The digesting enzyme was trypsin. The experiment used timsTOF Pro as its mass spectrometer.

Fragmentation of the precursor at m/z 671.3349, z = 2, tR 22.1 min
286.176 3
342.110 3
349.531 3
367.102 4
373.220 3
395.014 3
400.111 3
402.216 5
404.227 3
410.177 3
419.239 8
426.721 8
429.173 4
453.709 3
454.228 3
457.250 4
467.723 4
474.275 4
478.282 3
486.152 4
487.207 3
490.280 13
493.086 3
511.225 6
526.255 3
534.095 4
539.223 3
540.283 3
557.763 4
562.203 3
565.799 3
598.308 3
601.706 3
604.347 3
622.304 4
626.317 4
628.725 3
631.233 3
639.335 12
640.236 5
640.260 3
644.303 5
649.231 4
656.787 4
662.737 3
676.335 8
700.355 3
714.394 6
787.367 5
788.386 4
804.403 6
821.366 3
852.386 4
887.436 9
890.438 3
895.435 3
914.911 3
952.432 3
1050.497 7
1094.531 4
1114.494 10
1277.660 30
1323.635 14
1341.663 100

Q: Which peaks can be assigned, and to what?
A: 419.239 -> y3; 490.280 -> y4; 676.335 -> y6; 804.403 -> y7; 1114.494 -> y9; 557.763 -> y9++; 852.386 -> b7; 402.216 -> y3-NH3; 787.367 -> y7-NH3; 887.436 -> y8-CH4SO; 1050.497 -> y9-CH4SO; 373.220 -> b3-H2O; 453.709 -> b8-NH3++; 639.335 -> precursor-CH4SO++; 1341.663 -> precursor

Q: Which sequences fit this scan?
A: KVYM[Oxidation]QADAPFR, confident

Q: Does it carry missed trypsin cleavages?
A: Cleavage did not occur after K1; the total is 1.

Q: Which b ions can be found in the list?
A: b7.